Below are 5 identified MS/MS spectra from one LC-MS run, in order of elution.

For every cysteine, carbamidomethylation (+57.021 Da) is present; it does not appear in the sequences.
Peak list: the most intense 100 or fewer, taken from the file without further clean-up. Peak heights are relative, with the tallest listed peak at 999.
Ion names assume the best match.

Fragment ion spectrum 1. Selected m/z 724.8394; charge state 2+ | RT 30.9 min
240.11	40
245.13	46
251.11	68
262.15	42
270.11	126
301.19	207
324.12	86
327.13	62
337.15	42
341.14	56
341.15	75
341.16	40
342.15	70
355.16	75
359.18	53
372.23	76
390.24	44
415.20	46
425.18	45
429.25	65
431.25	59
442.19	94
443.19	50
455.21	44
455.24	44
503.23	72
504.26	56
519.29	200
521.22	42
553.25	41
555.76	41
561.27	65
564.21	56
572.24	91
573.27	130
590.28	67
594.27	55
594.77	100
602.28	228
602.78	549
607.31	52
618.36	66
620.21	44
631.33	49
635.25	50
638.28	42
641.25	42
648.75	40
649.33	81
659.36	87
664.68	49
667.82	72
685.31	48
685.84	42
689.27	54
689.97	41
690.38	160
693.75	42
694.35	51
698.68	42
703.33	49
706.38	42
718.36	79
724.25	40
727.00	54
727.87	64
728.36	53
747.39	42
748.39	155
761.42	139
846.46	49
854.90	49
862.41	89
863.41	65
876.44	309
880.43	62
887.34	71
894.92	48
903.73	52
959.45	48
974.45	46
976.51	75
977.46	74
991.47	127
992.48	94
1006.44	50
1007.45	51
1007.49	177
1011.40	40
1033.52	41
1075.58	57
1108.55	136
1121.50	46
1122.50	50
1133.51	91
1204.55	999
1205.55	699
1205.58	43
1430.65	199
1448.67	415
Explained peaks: 690.38 y6+ | 761.42 y7+ | 876.44 y8+ | 1007.49 y9+ | 1108.55 y10+ | 590.28 y11++ | 270.11 b3+ | 341.15 b4+ | 442.19 b5+ | 372.23 y3-NH3+ | 1448.67 parent+ | 443.19 b5+ M+1
What it could be:
1. DPGATMDAAETTLR: 90%
Mass error: +2.0 ppm
Backbone bonds with an ion: 6 of 13
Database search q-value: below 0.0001
Order not fixed by the main ion series: D1-G3, A9-R14
Further peaks fit a co-eluting peptide: EIPDNSMVMGAPGK, 2+, precursor 723.34. Ions: 301.19 y3+ | 455.21 b4+ | 659.36 y7+ | 991.47 y10+

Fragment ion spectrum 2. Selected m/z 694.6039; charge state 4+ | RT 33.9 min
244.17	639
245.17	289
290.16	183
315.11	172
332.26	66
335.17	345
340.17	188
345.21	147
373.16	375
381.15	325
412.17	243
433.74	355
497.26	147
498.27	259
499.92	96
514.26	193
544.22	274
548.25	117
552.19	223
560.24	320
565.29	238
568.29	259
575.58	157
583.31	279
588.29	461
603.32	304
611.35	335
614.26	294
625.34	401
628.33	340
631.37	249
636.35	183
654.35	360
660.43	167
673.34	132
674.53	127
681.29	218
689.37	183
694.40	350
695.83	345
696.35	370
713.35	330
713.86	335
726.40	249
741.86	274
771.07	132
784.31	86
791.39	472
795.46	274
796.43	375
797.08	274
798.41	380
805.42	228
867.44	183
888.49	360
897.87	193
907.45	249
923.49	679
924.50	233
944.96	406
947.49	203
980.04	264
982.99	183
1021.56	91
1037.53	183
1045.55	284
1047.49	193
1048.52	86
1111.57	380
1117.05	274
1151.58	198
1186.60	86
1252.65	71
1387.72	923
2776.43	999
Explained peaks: 497.26 y4+ | 433.74 y8++ | 923.49 y9+ | 1037.53 y10+ | 713.35 y14++ | 741.86 y15++ | 798.41 y16++ | 980.04 y19++ | 713.86 y14++ M+1 | 924.50 y9+ M+1
What it could be:
1. MAGKPACTLLHLGPGYANGAANLHNAR: 90%
Mass error: +0.3 ppm
Backbone bonds with an ion: 8 of 26
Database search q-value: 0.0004
Order not fixed by the main ion series: M1-T8, L9-H11, P14-A17, A20-L23, H24-R27

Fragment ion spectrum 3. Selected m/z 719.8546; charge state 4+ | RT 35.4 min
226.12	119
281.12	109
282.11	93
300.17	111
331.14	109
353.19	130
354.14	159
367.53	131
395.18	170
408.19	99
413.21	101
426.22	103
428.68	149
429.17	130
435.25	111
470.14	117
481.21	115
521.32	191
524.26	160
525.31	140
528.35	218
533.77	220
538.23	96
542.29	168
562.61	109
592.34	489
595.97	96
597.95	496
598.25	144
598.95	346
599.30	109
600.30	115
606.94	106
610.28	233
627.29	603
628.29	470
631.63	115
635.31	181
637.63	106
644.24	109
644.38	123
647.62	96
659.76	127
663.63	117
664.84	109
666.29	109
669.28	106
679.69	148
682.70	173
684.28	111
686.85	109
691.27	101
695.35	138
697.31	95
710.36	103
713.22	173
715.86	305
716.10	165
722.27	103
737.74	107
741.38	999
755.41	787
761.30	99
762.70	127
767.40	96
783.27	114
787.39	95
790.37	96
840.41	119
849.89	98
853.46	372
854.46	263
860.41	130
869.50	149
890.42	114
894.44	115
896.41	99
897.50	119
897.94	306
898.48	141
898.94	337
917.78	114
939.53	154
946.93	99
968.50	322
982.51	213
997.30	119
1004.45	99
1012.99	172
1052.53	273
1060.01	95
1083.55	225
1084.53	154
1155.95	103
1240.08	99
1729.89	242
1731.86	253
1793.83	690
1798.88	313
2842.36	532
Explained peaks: 521.32 y4+ | 592.34 y5+ | 755.41 y6+ | 939.53 y8+ | 897.94 y15++ | 741.38 b7+ | 968.50 b9+ | 840.41 b15++ | 528.35 y5-CH4SO+ | 1060.01 y18-NH3++ | 610.28 b6-H2O+ | 896.41 b16-NH3++ | 598.25 internal PQNEE
What it could be:
1. AEKDPSILNNPQNEEEEALYAVM[Oxidation]KK: 90%
Mass error: -0.6 ppm
Backbone bonds with an ion: 8 of 24
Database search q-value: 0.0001
Order not fixed by the main ion series: A1-I7, L8-N9, P11-E15, A18-L19, V22-K25

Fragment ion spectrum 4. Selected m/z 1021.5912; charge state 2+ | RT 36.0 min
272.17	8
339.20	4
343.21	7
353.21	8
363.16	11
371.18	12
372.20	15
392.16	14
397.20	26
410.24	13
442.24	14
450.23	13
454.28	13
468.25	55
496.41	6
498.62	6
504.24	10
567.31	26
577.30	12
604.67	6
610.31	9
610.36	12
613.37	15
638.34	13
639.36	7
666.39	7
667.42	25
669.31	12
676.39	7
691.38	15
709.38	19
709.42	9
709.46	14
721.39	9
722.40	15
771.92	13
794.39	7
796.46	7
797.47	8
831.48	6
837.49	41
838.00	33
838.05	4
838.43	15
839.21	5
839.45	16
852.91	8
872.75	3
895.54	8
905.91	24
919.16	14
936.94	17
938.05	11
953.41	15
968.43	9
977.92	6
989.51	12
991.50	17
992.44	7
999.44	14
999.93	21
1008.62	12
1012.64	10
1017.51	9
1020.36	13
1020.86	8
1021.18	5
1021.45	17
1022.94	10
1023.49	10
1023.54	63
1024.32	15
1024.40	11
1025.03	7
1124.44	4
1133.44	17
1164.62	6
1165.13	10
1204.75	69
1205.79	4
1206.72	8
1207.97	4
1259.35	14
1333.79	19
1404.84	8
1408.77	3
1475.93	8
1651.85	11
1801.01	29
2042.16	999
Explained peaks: 272.17 y2+ | 343.21 y3+ | 667.42 y6+ | 796.46 y7+ | 895.54 y8+ | 1008.62 y9+ | 1204.75 y11+ | 1333.79 y12+ | 1404.84 y13+ | 1801.01 y17+ | 371.18 b4+ | 468.25 b5+ | 567.31 b6+ | 638.34 b7+ | 709.38 b8+ | 838.43 b9+ | 454.28 y4-NH3+ | 450.23 b5-H2O+ | 691.38 b8-H2O+ | 2042.16 parent+
What it could be:
1. AVAEPVAAEPVLVEPVKAPR: 90%
Mass error: +5.2 ppm
Backbone bonds with an ion: 13 of 19
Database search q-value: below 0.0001
Order not fixed by the main ion series: A1-A3, P10-V11, P15-K17, P19-R20

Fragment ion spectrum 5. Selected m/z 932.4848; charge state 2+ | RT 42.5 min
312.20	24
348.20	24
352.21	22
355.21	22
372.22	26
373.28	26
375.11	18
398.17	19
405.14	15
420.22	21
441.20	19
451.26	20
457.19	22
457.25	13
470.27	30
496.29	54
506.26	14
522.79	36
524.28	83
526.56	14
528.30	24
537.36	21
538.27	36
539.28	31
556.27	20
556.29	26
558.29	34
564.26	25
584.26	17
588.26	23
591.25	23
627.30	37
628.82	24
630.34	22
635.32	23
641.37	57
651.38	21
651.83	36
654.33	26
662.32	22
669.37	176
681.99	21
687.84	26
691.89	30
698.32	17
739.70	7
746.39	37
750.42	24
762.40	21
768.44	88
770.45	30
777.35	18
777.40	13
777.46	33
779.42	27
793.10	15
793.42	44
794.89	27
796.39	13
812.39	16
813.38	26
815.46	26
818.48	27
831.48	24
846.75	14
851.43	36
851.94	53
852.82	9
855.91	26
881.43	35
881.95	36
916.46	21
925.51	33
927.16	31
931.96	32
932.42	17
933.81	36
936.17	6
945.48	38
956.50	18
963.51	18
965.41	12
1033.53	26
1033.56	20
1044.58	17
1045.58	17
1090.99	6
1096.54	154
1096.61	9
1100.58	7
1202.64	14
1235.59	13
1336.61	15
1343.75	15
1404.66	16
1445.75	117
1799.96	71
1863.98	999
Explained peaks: 698.32 y6+ | 1096.54 y10+ | 1445.75 y13+ | 556.29 b5+ | 669.37 b6+ | 768.44 b7+ | 372.22 y4-CH4SO+ | 528.30 a5+ | 1863.98 parent+
What it could be:
1. GFITHLVPTSIFDAM[Oxidation]AK: 90%
Mass error: -2.7 ppm
Backbone bonds with an ion: 5 of 16
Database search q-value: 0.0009
Order not fixed by the main ion series: G1-T4, P8-I11, F12-K17

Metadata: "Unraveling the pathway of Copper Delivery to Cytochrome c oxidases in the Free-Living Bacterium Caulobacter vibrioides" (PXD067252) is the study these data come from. Species: Caulobacter vibrioides NA1000. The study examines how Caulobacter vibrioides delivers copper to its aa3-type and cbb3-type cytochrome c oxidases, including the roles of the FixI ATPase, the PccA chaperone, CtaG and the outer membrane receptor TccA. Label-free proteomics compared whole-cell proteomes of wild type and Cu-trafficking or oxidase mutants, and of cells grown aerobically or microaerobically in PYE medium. Proteins were subjected to digestion with trypsin. Which instrument? timsTOF Pro.